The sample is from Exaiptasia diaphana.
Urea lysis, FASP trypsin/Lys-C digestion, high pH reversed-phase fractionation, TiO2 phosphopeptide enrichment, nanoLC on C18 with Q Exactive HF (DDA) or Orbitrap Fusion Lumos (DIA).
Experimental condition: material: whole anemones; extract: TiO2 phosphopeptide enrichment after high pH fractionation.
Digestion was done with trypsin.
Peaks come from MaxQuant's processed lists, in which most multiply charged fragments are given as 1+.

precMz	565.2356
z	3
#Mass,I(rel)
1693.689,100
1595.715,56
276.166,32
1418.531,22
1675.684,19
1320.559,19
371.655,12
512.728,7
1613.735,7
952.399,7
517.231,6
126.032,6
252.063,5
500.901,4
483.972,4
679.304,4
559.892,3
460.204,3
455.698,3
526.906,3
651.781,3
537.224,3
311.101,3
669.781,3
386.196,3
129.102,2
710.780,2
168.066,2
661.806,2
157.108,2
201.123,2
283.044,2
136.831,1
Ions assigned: 276.166 = y2; 679.304 = y6; 952.399 = y9; 157.108 = b2^2; 371.655 = b5^2; 1418.531 = b12; 1320.559 = b12-H3PO4; 1693.689 = precursor
Putative peptide: RRS[+79.9663]FDGSENSSDTR
Confidence: 90%
Runners-up: n/a
Formula: C62H101N24O30P
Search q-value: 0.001
Protein match: PCF11 (A0A913YAT4)
Neutral mass: 1692.685 Da
Residues whose order the peaks leave open: S3-D5, G6-E8, N9-D12, T13-R14